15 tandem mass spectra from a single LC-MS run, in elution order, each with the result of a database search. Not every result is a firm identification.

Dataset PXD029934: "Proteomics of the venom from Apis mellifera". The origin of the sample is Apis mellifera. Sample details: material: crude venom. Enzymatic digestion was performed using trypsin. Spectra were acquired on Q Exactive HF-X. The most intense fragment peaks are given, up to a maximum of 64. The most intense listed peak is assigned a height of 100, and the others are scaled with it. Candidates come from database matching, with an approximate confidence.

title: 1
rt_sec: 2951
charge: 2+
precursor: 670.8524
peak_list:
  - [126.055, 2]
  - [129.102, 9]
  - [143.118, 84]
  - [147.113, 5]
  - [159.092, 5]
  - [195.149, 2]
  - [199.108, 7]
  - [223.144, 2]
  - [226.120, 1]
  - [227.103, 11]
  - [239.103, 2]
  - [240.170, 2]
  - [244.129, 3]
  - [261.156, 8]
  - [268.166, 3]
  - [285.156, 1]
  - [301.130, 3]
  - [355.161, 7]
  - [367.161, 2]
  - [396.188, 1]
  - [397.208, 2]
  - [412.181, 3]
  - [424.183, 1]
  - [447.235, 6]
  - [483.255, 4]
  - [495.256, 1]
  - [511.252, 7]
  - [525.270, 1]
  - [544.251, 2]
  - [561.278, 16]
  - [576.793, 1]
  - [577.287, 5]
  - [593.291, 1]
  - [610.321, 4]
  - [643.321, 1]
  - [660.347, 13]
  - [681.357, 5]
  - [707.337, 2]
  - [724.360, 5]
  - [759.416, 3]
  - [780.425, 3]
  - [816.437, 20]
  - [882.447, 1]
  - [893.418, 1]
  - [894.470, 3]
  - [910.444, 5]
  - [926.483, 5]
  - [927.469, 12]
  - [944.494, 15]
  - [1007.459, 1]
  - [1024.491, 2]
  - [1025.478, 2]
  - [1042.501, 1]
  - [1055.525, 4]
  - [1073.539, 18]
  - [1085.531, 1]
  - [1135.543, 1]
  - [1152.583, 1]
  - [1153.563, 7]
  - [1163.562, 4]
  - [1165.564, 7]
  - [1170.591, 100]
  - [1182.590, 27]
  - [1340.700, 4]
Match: (cam)-IPEQGVVNWNK (90%)
Peak annotations: y1-H2O = 129.102; a1 = 143.118; y1 = 147.113; imm W = 159.092; internal-PE-CO = 199.108; internal-PE = 227.103; a2 = 240.170; y2-NH3 = 244.129; y2 = 261.156; b2 = 268.166; internal-QGV = 285.156; internal-NW = 301.130; internal-PEQ = 355.161; b3 = 397.208; internal-PEQG = 412.181; y3 = 447.235; internal-PEQGV = 511.252; b4 = 525.270; y4-NH3 = 544.251; y4 = 561.278; y10-H2O^2+ = 576.793; y10-NH3^2+ = 577.287; internal-PEQGVV = 610.321; y5-NH3 = 643.321; y5 = 660.347; b6 = 681.357; y6 = 759.416; b7 = 780.425; y7 = 816.437; b8 = 894.470; y8-NH3 = 927.469; y8 = 944.494; y9-H2O = 1055.525; y9 = 1073.539; y10-H2O = 1152.583; y10-NH3 = 1153.563; y10 = 1170.591; prec = 1340.700

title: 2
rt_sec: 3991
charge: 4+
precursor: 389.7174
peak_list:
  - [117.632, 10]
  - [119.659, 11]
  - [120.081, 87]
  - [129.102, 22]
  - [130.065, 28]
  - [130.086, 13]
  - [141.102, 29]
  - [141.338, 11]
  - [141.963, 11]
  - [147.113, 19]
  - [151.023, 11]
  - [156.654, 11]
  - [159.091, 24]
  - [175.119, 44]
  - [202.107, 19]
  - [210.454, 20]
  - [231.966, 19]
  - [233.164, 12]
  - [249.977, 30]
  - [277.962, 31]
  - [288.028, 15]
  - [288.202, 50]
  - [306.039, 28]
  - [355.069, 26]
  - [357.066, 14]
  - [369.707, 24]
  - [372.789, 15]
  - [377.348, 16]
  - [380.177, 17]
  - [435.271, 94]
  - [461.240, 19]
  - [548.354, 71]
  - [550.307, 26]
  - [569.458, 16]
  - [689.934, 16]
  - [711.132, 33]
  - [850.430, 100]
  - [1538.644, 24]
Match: KH(cam)NLWNASLFLR (55%); alternatively (cam)-KHNLWNASLFLR (10%); alternatively K(cam)HNLWNASLFLR (5%)
The fragments leave the site open.
Peak annotations, taking the likeliest candidate: imm F = 120.081; imm W = 159.091; y1 = 175.119; y2 = 288.202; y3 = 435.271; b7^2+ = 461.240; y4 = 548.354; b4 = 550.307; b6 = 850.430

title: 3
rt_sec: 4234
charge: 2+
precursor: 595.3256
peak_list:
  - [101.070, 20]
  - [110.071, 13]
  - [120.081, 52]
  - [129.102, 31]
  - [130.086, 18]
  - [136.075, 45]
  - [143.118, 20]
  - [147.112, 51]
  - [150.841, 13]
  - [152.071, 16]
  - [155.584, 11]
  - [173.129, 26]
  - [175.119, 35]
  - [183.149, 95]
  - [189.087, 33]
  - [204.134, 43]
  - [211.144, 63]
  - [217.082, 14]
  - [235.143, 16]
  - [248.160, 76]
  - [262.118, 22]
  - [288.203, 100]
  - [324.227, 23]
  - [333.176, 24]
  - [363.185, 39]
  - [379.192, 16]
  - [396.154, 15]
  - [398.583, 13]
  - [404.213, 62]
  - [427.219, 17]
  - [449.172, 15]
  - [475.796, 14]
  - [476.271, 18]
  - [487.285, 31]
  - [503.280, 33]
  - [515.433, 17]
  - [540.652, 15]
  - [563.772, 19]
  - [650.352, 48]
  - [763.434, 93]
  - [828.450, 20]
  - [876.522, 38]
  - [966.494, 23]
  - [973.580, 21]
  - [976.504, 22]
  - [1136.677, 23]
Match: TDPILFVAE(cam)K (75%)
Peak annotations: imm F = 120.081; y1-H2O = 129.102; y1-NH3 = 130.086; y1 = 147.112; a2 = 189.087; b2 = 217.082; internal-PIL = 324.227; y2 = 333.176; y3 = 404.213; b4 = 427.219; y8^2+ = 487.285; y4 = 503.280; y5 = 650.352; y6 = 763.434; y7 = 876.522; y8 = 973.580

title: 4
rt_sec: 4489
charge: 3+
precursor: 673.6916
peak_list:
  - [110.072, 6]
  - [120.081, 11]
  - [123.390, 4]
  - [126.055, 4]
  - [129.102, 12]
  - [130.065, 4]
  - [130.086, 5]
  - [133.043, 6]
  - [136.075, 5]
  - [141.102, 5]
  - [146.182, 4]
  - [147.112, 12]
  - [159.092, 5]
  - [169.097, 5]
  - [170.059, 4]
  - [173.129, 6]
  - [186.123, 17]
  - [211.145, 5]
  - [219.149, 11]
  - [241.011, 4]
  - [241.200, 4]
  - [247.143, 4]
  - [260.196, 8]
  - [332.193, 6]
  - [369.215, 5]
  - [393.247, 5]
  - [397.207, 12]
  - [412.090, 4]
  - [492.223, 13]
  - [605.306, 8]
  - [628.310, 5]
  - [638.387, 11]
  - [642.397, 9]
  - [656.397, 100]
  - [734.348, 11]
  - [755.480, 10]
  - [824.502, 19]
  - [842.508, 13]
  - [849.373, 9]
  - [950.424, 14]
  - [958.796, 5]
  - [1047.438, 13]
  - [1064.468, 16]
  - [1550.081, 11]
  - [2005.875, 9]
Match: FVK(cam)PLISINTDEIC(cam)GQK (65%); alternatively (cam)-FVKPLISINTDEIC(cam)GQK (5%)
The fragments leave the site open.
Peak annotations, taking the likeliest candidate: imm F = 120.081; y1-H2O = 129.102; y1-NH3 = 130.086; imm C(cam) = 133.043; y1 = 147.112; internal-PL = 211.145; a2 = 219.149; b2 = 247.143; y3 = 332.193; y4 = 492.223; y5 = 605.306; internal-PLISIN = 638.387; b5 = 642.397; y6 = 734.348; b6 = 755.480; b7-H2O = 824.502; b7 = 842.508; y7 = 849.373; y8 = 950.424; y9-NH3 = 1047.438; y9 = 1064.468

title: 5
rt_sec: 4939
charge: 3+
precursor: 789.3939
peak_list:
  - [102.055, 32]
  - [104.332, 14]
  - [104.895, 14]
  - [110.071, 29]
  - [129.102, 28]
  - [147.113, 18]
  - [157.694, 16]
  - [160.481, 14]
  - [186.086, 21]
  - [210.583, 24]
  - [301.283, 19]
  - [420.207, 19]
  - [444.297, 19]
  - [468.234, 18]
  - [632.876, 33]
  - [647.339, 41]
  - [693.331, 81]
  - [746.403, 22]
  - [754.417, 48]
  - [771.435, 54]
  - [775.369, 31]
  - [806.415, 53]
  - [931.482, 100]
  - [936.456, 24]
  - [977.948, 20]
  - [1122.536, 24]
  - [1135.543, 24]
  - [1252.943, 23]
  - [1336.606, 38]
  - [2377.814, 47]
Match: HVGDLGNIEADASGVANVNITD(cam)K (40%)
Peak annotations: imm E = 102.055; imm H = 110.071; y1-H2O = 129.102; y1 = 147.113; internal-AN = 186.086; y3 = 420.207; b9^2+ = 468.234; y5 = 647.339; b7 = 693.331; y6 = 746.403; b8 = 806.415; y8 = 931.482; b14 = 1336.606

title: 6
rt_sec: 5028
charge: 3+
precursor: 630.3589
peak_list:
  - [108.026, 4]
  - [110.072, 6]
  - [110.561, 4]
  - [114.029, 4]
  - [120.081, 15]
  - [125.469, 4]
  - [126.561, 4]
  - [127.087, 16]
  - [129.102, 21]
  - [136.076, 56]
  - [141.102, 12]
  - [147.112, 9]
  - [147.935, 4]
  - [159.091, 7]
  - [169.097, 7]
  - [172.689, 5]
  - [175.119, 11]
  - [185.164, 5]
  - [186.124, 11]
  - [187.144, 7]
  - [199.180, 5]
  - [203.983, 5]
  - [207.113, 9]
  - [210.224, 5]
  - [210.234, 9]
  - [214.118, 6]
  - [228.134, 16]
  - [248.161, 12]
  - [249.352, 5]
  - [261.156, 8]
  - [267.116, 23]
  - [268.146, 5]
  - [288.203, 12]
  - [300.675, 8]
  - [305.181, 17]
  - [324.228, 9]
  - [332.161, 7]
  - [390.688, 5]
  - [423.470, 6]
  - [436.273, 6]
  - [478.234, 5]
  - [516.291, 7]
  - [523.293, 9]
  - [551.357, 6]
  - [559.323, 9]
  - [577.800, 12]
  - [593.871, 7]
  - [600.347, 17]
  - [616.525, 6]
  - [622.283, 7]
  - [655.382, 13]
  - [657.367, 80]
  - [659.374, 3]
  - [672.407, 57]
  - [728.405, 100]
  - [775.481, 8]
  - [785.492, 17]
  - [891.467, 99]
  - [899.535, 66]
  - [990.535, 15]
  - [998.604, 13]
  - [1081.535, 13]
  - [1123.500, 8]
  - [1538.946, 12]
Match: K(cam)YPLLINVYAGPNTIR (50%); alternatively (cam)-KYPLLINVYAGPNTIR (20%)
The fragments leave the site open.
Peak annotations, taking the likeliest candidate: imm Y = 136.076; y1 = 175.119; y3-H2O^2+ = 186.124; internal-NV = 214.118; internal-IN = 228.134; y2 = 288.203; y5^2+ = 300.675; internal-PLL = 324.228; b2-NH3 = 332.161; internal-PLLIN = 551.357; b4 = 559.323; y5 = 600.347; b5-NH3 = 655.382; y6 = 657.367; b5 = 672.407; y7 = 728.405; b6 = 785.492; y8 = 891.467; b7 = 899.535; y9 = 990.535; b8 = 998.604

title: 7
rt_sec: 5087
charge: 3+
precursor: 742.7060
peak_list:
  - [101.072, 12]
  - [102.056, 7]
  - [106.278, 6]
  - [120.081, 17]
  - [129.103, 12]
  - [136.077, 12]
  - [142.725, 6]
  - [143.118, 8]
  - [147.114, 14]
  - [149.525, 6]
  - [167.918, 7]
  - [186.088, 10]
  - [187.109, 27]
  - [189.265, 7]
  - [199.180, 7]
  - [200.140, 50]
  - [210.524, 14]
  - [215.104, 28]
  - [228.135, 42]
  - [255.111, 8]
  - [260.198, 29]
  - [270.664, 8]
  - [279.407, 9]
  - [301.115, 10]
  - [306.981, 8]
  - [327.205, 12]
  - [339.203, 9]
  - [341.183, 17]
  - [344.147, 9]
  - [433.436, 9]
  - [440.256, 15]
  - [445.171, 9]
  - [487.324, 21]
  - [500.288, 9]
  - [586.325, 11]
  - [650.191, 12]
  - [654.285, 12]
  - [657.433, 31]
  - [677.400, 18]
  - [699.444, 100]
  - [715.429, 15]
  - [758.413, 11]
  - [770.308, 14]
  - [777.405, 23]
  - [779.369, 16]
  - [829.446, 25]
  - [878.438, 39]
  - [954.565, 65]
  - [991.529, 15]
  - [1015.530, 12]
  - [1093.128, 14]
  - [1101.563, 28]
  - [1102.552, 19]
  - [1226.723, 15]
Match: NLVNGQC(cam)PLQSGQAATYYLK isolated at M+1 (65%); alternatively NLVN(deam)GQC(cam)PLQSGQAATYYLK (20%)
Deamidation and a 13C precursor both add about 1 Da.
Peak annotations, taking the likeliest candidate: imm Q = 101.072; y1-H2O = 129.103; imm Y = 136.077; y1 = 147.114; a2 = 200.140; b2 = 228.135; y2 = 260.198; b3 = 327.205; internal-PLQ = 339.203; y4 = 586.325; y6 = 758.413; y7 = 829.446; y10 = 1101.563

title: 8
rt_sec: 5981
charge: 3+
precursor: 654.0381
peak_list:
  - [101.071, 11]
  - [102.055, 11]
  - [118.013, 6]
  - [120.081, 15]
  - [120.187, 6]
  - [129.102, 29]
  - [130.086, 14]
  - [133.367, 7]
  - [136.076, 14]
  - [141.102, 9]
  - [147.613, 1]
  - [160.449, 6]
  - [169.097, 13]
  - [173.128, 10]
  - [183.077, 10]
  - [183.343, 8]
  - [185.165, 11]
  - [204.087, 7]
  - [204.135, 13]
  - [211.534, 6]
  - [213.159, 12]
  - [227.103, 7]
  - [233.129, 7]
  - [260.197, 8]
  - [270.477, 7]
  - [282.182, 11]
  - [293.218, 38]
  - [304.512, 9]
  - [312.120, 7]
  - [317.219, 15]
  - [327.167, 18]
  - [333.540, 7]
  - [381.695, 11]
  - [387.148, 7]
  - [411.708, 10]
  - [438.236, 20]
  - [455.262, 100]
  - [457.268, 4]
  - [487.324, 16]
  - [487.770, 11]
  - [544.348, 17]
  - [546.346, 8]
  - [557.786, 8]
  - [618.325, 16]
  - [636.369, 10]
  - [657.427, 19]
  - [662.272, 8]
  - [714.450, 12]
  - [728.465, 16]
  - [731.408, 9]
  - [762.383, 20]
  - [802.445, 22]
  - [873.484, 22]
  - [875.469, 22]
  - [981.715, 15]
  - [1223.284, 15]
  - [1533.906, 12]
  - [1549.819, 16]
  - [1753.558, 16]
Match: TK(cam)M(ox)SLQLVLAALYPPNK (50%); alternatively (cam)-TKM(ox)SLQLVLAALYPPNK (20%)
The fragments leave the site open.
Peak annotations, taking the likeliest candidate: imm Q = 101.071; y1-H2O = 129.102; y1-NH3 = 130.086; imm Y = 136.076; b6^2+ = 381.695; b7^2+ = 438.236; y4 = 455.262; b8^2+ = 487.770; y5 = 618.325; y6 = 731.408; b6 = 762.383; y7 = 802.445; y8 = 873.484; b7 = 875.469

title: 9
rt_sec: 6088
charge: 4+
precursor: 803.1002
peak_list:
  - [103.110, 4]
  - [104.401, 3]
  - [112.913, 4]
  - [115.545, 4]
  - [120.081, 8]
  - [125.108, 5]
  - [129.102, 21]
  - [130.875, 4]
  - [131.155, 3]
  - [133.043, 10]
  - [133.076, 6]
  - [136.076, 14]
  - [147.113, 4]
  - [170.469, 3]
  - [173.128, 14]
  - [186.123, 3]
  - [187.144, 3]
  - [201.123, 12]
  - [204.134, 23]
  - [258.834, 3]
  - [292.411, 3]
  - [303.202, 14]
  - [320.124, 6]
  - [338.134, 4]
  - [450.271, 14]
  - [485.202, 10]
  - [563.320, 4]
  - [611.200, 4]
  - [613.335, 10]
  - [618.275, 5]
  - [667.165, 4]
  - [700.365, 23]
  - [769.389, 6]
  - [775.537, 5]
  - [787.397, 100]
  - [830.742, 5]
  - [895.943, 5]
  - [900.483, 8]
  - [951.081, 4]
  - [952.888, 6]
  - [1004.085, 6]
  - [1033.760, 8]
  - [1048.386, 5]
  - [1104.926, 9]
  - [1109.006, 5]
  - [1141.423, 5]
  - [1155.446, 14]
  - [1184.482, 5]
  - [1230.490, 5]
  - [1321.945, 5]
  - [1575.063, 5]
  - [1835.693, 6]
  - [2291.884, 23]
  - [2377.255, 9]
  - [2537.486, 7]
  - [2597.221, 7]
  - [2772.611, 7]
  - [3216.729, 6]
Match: LSC(cam)DC(cam)DDKFYDC(cam)LKN(deam)SADTISSYFVGK (80%)
Peak annotations: imm F = 120.081; y1-H2O = 129.102; imm C(cam) = 133.043; imm Y = 136.076; y1 = 147.113; a2 = 173.128; y2-H2O = 186.123; b2 = 201.123; y2 = 204.134; y3 = 303.202; internal-SSY-H2O = 320.124; internal-SSY = 338.134; y4 = 450.271; internal-SSYF = 485.202; y5 = 613.335; y6 = 700.365; y7-H2O = 769.389; y7 = 787.397; y16^2+ = 895.943; y8 = 900.483; b18^2+ = 1104.926; b9 = 1141.423; b19^2+ = 1155.446; b19-H2O = 2291.884

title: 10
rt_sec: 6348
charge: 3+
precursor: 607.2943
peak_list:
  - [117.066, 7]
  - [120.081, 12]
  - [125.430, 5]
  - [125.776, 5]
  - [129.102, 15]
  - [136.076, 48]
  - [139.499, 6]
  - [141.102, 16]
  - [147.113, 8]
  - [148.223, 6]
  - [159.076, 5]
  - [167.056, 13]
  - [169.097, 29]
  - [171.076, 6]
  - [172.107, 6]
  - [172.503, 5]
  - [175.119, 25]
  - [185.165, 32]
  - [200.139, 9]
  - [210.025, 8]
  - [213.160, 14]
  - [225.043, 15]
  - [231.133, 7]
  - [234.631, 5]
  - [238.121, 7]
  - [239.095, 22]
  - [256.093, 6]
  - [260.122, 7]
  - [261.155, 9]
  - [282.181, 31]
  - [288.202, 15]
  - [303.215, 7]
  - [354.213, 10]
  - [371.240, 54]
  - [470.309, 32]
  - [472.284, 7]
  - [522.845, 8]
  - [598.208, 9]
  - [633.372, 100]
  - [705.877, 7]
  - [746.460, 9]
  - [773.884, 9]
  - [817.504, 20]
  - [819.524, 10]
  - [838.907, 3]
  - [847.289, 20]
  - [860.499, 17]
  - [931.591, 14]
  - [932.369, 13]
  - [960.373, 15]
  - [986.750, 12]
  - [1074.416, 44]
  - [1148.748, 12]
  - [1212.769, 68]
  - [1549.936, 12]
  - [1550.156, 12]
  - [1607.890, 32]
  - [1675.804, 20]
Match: GSEDC(cam)LYINIYVPVR plus a sodium ion in place of a proton (+21.982 Da), site not determined (90%)
Peak annotations: a2 = 117.066; imm Y = 136.076; y1 = 175.119; b3-H2O = 256.093; y3-NH3 = 354.213; y3 = 371.240; y4 = 470.309; y5 = 633.372; y6 = 746.460; y12^2+ = 773.884; b7 = 847.289; y7 = 860.499; b8 = 960.373; b9 = 1074.416; y13 = 1675.804

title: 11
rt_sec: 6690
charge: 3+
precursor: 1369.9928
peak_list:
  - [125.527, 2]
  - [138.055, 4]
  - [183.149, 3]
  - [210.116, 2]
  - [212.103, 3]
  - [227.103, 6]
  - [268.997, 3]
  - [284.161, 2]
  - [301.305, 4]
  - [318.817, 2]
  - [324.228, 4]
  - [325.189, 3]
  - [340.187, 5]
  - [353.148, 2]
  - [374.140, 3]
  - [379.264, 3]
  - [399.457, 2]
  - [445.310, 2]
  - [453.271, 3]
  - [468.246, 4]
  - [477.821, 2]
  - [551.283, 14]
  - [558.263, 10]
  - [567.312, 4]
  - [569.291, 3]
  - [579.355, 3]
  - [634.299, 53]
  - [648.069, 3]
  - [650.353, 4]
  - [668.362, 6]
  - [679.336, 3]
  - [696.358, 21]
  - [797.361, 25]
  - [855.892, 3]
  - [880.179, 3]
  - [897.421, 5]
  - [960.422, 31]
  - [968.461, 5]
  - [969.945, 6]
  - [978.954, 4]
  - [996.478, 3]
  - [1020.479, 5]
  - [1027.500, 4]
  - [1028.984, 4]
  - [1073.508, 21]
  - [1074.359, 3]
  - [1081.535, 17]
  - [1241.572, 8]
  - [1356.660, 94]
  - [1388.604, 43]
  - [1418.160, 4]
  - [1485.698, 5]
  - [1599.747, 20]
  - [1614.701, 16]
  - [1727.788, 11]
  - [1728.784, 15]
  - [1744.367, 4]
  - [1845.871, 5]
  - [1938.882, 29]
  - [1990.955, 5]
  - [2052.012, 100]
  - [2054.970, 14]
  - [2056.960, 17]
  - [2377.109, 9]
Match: SNAERPNQALC(cam)M(ox)PELQTVPLLENEPSVIYYPTC(cam)TR isolated at M+1 (95%)
Peak annotations: internal-PN = 212.103; internal-PE = 227.103; internal-PSV = 284.161; internal-PLL = 324.228; internal-PEL = 340.187; internal-M(ox)PE = 374.140; internal-PLLE = 453.271; internal-PELQ = 468.246; b5 = 558.263; internal-PLLEN = 567.312; internal-PELQT = 569.291; y5 = 634.299; internal-PELQTV = 668.362; internal-PLLENE = 696.358; y6 = 797.361; b15-NH3^2+ = 855.892; b8 = 897.421; y7 = 960.422; b9 = 968.461; b17-H2O^2+ = 969.945; b17^2+ = 978.954; y8 = 1073.508; b10 = 1081.535; b11 = 1241.572; y11 = 1356.660; b12 = 1388.604; y12 = 1485.698; y13 = 1599.747; b14 = 1614.701; b15 = 1727.788; y14 = 1728.784; b17-H2O = 1938.882; y17 = 2052.012

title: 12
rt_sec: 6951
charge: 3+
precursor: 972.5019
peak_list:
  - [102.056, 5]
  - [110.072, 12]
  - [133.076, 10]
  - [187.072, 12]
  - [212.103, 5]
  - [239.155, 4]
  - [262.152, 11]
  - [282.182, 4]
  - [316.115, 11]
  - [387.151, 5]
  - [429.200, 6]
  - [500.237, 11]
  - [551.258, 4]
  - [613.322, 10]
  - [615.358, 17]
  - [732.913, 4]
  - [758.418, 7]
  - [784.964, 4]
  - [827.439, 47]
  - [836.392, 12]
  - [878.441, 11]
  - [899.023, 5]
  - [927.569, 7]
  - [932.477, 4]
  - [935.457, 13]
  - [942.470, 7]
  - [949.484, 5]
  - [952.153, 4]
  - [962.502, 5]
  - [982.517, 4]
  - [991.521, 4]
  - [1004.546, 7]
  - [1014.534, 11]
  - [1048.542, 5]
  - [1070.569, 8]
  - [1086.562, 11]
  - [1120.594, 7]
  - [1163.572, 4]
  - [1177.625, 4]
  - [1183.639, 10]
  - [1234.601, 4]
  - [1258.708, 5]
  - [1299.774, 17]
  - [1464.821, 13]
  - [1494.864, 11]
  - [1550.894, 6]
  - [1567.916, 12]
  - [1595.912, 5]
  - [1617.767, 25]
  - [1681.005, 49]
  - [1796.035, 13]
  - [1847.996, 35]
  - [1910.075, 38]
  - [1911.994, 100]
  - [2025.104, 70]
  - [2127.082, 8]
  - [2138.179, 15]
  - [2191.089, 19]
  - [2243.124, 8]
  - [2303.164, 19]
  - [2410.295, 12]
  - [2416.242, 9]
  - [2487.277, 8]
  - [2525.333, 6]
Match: GEEIAILYDP(ox)GMFPALLKDPNGNVVAR (15%); alternatively GEEIAILYDPGM(ox)FPALLKDPNGNVVAR (10%)
The fragments leave the site open.
Peak annotations, taking the likeliest candidate: imm E = 102.056; b2 = 187.072; internal-PAL = 282.182; b3 = 316.115; b4 = 429.200; b5 = 500.237; b6 = 613.322; y6 = 615.358; y20-H2O^2+ = 1086.562; y18 = 1911.994; y21 = 2303.164; y22 = 2416.242; y23 = 2487.277

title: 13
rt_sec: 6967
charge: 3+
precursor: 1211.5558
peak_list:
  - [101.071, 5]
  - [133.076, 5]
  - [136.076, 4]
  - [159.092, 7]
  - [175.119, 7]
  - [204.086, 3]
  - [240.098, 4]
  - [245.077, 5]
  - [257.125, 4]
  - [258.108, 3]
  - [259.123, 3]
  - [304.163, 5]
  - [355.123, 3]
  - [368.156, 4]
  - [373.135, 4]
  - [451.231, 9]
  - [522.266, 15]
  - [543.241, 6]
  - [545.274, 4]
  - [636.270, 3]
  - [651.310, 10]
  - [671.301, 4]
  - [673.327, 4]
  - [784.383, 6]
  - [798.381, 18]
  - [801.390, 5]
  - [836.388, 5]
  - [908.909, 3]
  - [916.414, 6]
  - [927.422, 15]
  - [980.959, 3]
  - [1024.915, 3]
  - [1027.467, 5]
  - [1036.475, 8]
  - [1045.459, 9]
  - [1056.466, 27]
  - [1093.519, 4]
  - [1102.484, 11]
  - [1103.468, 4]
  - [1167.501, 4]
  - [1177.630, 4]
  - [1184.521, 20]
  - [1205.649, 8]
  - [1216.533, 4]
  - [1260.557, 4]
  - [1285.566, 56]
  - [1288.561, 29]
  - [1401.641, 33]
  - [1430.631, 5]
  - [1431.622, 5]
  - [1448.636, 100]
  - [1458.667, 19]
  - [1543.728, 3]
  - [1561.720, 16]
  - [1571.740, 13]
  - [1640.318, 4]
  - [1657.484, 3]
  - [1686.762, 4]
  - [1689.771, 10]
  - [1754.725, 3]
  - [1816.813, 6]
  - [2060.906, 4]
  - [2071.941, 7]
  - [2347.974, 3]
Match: K(cam)PDFQQDEGWLGLDEQQIYTQEEFEAFER (35%); alternatively KPD(cam)FQQDEGWLGLDEQQIYTQEEFEAFER (30%); alternatively (cam)-KPDFQQDEGWLGLDEQQIYTQEEFEAFER (10%)
The fragments leave the site open.
Peak annotations, taking the likeliest candidate: imm Q = 101.071; imm Y = 136.076; imm W = 159.092; y1 = 175.119; internal-EQ-H2O = 240.098; internal-DE = 245.077; internal-QQ = 257.125; internal-EQ = 258.108; y2 = 304.163; internal-QDE-H2O = 355.123; internal-QDE = 373.135; y3 = 451.231; y4 = 522.266; b4 = 545.274; b10-NH3^2+ = 636.270; y5 = 651.310; b5 = 673.327; y6 = 798.381; b6 = 801.390; y13-H2O^2+ = 836.388; b7 = 916.414; y7 = 927.422; b17^2+ = 1036.475; b8 = 1045.459; y8 = 1056.466; b9 = 1102.484; y9-NH3 = 1167.501; y9 = 1184.521; y10 = 1285.566; b10 = 1288.561; b11 = 1401.641; y11-H2O = 1430.631; y11-NH3 = 1431.622; y11 = 1448.636; b12 = 1458.667; y12-H2O = 1543.728; y12 = 1561.720; b13 = 1571.740; b14 = 1686.762; y13 = 1689.771; b17 = 2071.941

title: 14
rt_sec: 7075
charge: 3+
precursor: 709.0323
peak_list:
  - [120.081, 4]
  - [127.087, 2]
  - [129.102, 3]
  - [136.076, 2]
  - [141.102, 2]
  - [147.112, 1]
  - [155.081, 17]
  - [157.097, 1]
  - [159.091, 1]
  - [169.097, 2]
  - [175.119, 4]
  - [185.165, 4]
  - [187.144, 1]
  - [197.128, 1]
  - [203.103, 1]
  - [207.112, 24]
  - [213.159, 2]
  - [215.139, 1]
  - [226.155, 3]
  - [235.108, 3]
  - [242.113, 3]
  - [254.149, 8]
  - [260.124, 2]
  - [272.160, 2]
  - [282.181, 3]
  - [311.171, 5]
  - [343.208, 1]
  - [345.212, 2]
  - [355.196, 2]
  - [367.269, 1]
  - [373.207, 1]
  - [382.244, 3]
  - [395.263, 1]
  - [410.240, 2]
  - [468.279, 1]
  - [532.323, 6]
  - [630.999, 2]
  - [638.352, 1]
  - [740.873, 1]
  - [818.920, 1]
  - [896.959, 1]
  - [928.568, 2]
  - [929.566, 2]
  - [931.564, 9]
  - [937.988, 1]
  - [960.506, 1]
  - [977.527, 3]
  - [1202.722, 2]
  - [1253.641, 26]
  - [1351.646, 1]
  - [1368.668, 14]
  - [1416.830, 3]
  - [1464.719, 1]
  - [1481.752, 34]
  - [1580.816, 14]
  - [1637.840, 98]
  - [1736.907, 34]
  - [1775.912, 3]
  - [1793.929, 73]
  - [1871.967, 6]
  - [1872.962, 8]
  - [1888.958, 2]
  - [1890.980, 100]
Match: SFPGVGVIDFESW(ox)RPIFR (70%)
Peak annotations: imm F = 120.081; internal-PG-CO = 127.087; internal-GV-CO = 129.102; internal-PG = 155.081; internal-GV = 157.097; imm W = 159.091; y1 = 175.119; internal-VI-CO = 185.165; a2 = 207.112; internal-VI = 213.159; b2 = 235.108; internal-PGV = 254.149; internal-PGVG = 311.171; internal-PGVGV = 410.240; y4 = 532.323; y16^3+ = 630.999; y7-NH3 = 960.506; y7 = 977.527; y9 = 1253.641; y10-NH3 = 1351.646; y10 = 1368.668; y11-NH3 = 1464.719; y11 = 1481.752; y12 = 1580.816; y13 = 1637.840; y14 = 1736.907; y15-H2O = 1775.912; y15 = 1793.929; y16-H2O = 1872.962; y16 = 1890.980

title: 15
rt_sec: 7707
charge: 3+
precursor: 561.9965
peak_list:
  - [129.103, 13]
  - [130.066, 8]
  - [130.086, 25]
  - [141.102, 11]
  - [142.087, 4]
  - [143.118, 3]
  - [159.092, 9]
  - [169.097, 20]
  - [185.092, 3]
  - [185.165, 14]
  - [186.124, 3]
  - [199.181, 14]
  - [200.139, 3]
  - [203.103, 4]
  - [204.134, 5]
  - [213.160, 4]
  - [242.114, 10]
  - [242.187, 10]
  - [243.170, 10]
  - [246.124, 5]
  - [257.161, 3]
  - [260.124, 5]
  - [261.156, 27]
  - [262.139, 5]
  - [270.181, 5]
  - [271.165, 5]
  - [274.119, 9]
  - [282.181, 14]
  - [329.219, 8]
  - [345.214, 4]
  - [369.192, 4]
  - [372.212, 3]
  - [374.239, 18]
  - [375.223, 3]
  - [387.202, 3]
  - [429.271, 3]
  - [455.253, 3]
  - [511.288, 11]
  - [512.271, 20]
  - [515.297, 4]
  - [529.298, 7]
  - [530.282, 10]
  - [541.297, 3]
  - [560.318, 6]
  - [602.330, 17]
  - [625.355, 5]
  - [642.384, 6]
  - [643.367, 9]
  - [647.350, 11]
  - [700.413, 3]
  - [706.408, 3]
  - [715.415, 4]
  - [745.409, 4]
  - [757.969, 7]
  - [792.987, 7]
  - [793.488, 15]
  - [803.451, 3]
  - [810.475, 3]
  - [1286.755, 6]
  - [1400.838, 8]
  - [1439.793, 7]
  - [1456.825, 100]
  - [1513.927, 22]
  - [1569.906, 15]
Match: not identified